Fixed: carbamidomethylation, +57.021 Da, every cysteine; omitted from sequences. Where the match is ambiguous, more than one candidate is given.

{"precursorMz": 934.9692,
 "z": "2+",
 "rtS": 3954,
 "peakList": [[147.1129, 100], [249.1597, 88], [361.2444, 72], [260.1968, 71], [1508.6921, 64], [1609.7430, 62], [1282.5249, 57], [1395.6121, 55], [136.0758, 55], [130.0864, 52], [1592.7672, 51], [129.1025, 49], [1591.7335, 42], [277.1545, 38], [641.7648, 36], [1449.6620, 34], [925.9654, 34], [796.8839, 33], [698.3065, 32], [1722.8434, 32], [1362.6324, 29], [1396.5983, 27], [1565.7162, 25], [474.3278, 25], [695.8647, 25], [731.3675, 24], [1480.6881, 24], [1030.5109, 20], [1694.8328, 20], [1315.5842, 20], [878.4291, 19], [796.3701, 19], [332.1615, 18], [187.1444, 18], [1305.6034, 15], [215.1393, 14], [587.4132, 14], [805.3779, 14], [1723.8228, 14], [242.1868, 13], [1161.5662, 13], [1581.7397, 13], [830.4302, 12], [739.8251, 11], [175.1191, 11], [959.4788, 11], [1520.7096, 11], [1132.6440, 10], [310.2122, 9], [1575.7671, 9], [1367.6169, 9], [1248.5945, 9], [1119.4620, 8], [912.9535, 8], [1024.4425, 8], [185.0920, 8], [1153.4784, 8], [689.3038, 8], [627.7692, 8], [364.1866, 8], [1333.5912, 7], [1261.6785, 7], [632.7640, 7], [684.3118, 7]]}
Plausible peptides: {"IYSDEEMREELLTIK": 0.50, "IYSDEEMREELITIK": 0.50}
These differ only by I and L, which have the same mass.
Neutral mass: 1867.924 Da
What each peak is (top candidate):
129.1025	y1-H2O
130.0864	y1-NH3
136.0758	imm Y
147.1129	y1
187.1444	int LT-CO
215.1393	int LT
242.1868	y2-H2O
249.1597	a2
260.1968	y2
277.1545	b2
361.2444	y3
364.1866	b3
474.3278	y4
587.4132	y5
632.7640	b10-H2O²⁺
641.7648	b10²⁺
689.3038	b11-H2O²⁺
695.8647	y11²⁺
698.3065	b11²⁺
796.3701	b13-H2O²⁺
796.8839	y13²⁺
805.3779	b13²⁺
878.4291	y14²⁺
925.9654	precursor-H2O²⁺
1024.4425	b8
1132.6440	y9
1153.4784	b9
1261.6785	y10
1282.5249	b10
1367.6169	a11
1395.6121	b11
1508.6921	b12
1575.7671	y13-NH3
1581.7397	a13
1591.7335	b13-H2O
1592.7672	y13
1609.7430	b13
1694.8328	a14
1722.8434	b14

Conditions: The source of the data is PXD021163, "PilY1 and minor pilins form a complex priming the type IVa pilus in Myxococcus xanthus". The sample originates from Myxococcus xanthus DK 1622. Sample details: strain: DK1622 derivative. Cleaved with trypsin. What were the spectra measured on? Q Exactive.